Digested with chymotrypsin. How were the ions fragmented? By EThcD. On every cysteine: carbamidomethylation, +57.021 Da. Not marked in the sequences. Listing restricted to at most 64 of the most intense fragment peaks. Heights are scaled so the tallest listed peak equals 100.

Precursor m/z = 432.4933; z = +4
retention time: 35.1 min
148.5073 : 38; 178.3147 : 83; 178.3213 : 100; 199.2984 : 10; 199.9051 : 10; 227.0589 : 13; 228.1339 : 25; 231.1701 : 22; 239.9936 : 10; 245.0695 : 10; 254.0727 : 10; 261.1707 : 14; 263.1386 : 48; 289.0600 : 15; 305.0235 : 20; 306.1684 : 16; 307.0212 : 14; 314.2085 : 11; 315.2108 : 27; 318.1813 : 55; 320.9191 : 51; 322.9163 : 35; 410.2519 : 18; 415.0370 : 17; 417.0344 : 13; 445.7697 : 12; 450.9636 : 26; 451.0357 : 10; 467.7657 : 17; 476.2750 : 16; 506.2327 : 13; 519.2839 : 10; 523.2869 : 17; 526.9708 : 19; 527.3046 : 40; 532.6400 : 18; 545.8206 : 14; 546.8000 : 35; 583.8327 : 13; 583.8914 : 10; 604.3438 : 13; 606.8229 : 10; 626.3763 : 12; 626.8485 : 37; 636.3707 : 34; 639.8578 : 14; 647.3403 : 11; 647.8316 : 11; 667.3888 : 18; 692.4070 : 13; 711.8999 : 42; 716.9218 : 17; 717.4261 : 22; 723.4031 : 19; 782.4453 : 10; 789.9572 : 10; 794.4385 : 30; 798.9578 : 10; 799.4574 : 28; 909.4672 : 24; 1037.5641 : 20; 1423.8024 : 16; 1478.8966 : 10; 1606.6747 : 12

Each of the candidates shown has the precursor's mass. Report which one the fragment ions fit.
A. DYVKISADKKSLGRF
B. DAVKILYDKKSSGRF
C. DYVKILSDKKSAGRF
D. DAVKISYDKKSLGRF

Candidate A: DYVKISADKKSLGRF.

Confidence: 99%
Fragment ions: 711.8999 c13++; 626.8485 c11++; 546.8000 z10++; 636.3707 c5; 794.4385 c7; 909.4672 c8; 717.4261 z13++ 13C; 1037.5641 c9; 526.9708 c14+++; 723.4031 c6; 667.3888 z12++; 532.6400 z14+++; 410.2519 z7++; 467.7657 z8++; 523.2869 c4; 716.9218 z13++; 306.1684 z2; 476.2750 z4; 692.4070 z6+H; 789.9572 c14++; 519.2839 c9++